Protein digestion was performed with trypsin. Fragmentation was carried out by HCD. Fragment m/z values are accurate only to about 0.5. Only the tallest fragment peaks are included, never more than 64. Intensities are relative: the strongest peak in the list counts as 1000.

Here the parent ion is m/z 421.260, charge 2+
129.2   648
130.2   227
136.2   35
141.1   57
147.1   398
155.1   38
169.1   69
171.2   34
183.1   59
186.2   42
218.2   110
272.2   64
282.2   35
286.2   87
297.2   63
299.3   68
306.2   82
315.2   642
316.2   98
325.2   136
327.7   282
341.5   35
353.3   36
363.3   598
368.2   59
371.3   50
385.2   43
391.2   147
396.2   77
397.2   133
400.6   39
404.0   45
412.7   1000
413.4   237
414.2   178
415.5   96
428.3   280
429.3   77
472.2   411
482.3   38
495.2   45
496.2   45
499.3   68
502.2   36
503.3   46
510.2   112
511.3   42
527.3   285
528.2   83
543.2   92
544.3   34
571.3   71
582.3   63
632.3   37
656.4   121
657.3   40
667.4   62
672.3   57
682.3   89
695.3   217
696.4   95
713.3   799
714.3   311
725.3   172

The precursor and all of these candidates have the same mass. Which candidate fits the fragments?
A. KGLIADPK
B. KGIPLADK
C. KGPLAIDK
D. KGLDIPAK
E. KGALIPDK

The answer is D. Matched b and y ions: 9 for A, 9 for B, 6 for C, 13 for D and 6 for E.

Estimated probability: 0.99
Fragment assignments: 147.1 is y1, 218.2 is y2, 315.2 is y3, 428.3 is y4, 543.2 is y5, 272.2 is y5++, 656.4 is y6, 713.3 is y7, 186.2 is b2, 299.3 is b3, 414.2 is b4, 527.3 is b5, 695.3 is b7, 297.2 is y3-H2O, 169.1 is b2-NH3, 282.2 is b3-NH3, 396.2 is b4-H2O, 397.2 is b4-NH3, 510.2 is b5-NH3, 499.3 is a5, 412.7 is precursor-H2O++, 429.3 is y4 13C, 511.3 is b5-NH3 13C, 528.2 is b5 13C, 544.3 is y5 13C, 657.3 is y6 13C, 714.3 is y7 13C